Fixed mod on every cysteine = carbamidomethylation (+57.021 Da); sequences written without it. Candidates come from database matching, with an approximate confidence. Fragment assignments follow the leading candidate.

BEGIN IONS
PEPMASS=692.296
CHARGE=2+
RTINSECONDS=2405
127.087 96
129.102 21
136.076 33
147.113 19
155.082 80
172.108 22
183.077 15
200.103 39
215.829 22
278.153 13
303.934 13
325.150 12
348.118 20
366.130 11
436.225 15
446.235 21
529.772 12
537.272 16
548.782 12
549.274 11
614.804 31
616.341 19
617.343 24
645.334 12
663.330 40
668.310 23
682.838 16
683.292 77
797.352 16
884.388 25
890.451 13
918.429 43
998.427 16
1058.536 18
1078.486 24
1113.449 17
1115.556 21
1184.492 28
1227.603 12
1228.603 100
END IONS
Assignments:
147.113 → y_1 +K
278.153 → y_2 +M
436.225 → y_4 +SA
537.272 → y_5 +T
668.310 → y_6 +M
797.352 → y_7 +E
884.388 → y_8 +S
998.427 → y_9 +N
1113.449 → y_10 +D
1184.492 → y_11 +A
200.103 → b_2 +QA
129.102 → y_1-H2O
183.077 → b_2-NH3
172.108 → a_2
683.292 → prec-H2O++
Proposed peptide: QAADNSEMTSAMK (confident)
Mods: none; Elemental formula: C53H90N16O23S2; Bond coverage: 10 of 12; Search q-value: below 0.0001; Taxon: Mus musculus; Order not fixed by the main ion series: Q1-A2, S10-A11

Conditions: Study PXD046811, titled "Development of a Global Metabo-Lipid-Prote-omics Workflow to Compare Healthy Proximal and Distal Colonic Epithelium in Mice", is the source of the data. The sample originates from Mus musculus. Recorded for this sample: genotype: wild type; health: healthy. The enzyme used for digestion was trypsin. Mass spectrometer: Q Exactive HF-X. Fragmentation method: HCD.